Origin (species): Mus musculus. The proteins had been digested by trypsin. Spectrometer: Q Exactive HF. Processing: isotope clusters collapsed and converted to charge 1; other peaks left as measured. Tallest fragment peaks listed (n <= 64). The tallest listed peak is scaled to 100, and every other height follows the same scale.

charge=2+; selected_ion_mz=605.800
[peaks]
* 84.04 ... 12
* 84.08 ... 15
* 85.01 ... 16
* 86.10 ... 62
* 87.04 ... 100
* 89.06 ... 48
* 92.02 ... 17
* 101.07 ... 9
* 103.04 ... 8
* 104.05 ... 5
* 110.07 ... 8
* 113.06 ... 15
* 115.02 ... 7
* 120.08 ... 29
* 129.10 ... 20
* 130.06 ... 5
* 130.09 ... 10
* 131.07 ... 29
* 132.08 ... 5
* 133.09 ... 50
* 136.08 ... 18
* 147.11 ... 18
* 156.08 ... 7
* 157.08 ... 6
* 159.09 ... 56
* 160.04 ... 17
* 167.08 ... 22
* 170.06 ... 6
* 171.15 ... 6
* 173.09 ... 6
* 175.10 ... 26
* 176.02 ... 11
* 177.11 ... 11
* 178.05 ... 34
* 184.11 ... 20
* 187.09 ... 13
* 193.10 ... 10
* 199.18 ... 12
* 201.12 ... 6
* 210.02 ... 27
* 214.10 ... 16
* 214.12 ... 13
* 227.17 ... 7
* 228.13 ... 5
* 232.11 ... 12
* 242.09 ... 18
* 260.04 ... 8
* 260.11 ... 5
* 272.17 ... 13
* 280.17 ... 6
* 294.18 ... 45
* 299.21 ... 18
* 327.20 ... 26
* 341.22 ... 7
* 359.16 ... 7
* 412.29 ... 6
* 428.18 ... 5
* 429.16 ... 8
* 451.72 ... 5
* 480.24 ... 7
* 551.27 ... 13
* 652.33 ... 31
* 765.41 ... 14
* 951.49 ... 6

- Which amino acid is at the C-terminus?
  Lysine, i.e. K.

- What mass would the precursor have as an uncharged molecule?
  1209.585 Da, i.e. (m/z − 1.00728) × 2.

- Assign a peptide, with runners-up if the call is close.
  - QMWITAADFK: confident

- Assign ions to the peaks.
  86.10: imm(L/I)
159.09: imm(W)
294.18: y2
652.33: y6
120.08: imm(F)
129.10: y1-H2O
147.11: y1
242.09: b2-H2O
84.08: imm(K-NH3)
765.41: y7
232.11: a2
84.04: imm(Q-NH3)
130.09: y1-NH3
101.07: a1
429.16: b3-NH3
480.24: y4
359.16: TAAD internal
951.49: y8
428.18: b3-H2O
104.05: imm(M)
260.11: b2

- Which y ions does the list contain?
  y1, y2, y4, y6, y7 and y8.